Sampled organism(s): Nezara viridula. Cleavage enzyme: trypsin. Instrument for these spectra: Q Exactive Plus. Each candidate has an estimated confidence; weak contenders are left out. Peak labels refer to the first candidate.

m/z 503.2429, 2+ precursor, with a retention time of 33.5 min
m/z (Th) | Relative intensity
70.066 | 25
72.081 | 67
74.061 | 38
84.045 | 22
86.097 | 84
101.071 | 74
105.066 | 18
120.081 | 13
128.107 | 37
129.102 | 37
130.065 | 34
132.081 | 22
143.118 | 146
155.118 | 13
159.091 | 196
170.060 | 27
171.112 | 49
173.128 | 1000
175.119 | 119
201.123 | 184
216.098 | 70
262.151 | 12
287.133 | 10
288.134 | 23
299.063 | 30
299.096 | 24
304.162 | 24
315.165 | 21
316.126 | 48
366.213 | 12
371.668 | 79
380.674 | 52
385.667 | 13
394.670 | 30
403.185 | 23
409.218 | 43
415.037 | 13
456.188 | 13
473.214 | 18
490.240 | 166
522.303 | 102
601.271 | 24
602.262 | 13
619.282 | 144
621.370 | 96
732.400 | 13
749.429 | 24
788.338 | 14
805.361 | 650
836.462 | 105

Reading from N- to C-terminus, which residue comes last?
R, that is, arginine.

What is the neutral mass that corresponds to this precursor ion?
The expression (m/z − 1.00728) × 2 evaluates to 1004.471 Da.

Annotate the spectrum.
y_1 +R 175.119
y_2 +E 304.162
y_3 +W 490.240
y_4 +E 619.282
y_5 +W 805.361
y_5 2+ 403.185
b_2 +TV 201.123
y_2-NH3 287.133
y_3-NH3 473.214
y_4-H2O 601.271
y_4-NH3 602.262
y_5-NH3 788.338
y_5-NH3 2+ 394.670
a_1 74.061
a_2 173.128
imm(V) 72.081
imm(E-H2O) 84.045
imm(W) 159.091

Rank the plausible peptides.
TVWEWER, secure, 99%
Likely co-fragmented peptide: GISQVIFSR [z=2] - b_2 171.112, y_2 262.151, y_3 409.218, y_4 522.303, y_5 621.370, y_6 749.429, y_7 836.462